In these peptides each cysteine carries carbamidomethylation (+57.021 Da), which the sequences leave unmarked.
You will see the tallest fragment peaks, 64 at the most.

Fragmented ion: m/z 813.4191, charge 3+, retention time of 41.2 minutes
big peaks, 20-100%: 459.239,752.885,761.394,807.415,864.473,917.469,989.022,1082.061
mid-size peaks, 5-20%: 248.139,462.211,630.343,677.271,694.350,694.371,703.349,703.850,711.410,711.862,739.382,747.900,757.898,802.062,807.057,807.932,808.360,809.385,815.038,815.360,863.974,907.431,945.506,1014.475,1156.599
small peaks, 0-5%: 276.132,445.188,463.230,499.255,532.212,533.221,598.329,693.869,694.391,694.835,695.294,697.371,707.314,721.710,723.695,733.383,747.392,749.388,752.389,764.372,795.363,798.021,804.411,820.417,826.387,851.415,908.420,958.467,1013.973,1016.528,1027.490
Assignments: {"733.383": "y6", "820.417": "y7", "917.469": "y8", "459.239": "y8++", "1016.528": "y9", "693.869": "y12++", "757.898": "y13++", "863.974": "y15++", "945.506": "y16++", "989.022": "y17++", "1082.061": "y18++", "721.710": "y18+++", "276.132": "b2", "462.211": "b3", "711.862": "b11++", "761.394": "b12++", "749.388": "y13-NH3++", "445.188": "b3-NH3", "532.212": "b4-NH3", "808.360": "b6-NH3", "907.431": "b7-NH3", "703.349": "b11-NH3++", "752.389": "b12-H2O++", "752.885": "b12-NH3++", "248.139": "a2", "807.415": "prec-H2O+++", "703.850": "b11-NH3++ M+1", "864.473": "y15++ M+1"}
ID: QFWSYLVQQNKVPSPDNFIK [99%]
Elemental formula: C115H168N28O31
Precursor error: -3.1 ppm
Matched intensity: 71%
Precursor neutral mass: 2437.235 Da
Stretches of unproven order: Q1-F2, L6-V7, Q9-K11, P15-K20

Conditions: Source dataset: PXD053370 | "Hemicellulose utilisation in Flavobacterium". Sample source (organism): Flavobacterium sp. F52. Recorded for this sample: material: whole cells; medium: minimal A medium with glucose. Enzymatic digestion was performed using trypsin. The peptides were measured on Orbitrap Fusion.